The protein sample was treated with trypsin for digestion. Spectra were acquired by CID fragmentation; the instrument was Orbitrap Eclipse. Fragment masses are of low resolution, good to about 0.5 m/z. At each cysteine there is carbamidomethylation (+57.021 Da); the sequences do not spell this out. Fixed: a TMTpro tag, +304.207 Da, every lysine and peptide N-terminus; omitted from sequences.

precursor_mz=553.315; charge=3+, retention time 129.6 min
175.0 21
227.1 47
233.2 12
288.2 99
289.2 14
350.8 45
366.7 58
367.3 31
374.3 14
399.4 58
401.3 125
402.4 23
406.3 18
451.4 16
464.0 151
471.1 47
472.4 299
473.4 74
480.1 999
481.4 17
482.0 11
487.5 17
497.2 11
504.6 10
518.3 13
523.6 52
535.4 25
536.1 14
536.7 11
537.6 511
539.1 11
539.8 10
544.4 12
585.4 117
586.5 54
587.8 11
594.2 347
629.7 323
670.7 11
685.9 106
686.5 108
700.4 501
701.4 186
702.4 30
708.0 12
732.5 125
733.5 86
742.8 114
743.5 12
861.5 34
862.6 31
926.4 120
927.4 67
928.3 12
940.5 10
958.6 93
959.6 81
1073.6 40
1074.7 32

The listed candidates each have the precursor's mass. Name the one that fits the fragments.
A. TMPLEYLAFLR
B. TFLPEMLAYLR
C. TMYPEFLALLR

Answer: C, TMYPEFLALLR. The b and y ion matches total 4 for A, 5 for B and 15 for C.

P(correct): 99%
Peak annotations:
m/z 175.0: y1
m/z 288.2: y2
m/z 350.8: b3++
m/z 366.7: y6++
m/z 399.4: b4++
m/z 401.3: y3
m/z 402.4: y3 iso1
m/z 464.0: b5++
m/z 471.1: y8-H2O++
m/z 472.4: y4
m/z 473.4: y4 iso1
m/z 480.1: y8++
m/z 537.6: b6++
m/z 585.4: y5
m/z 586.5: y5 iso1
m/z 594.2: b7++
m/z 629.7: b8++
m/z 685.9: b9++
m/z 700.4: b3
m/z 701.4: b3 iso1
m/z 732.5: y6
m/z 742.8: b10++
m/z 861.5: y7
m/z 926.4: b5
m/z 927.4: b5 iso1
m/z 958.6: y8
m/z 1073.6: b6
m/z 1074.7: b6 iso1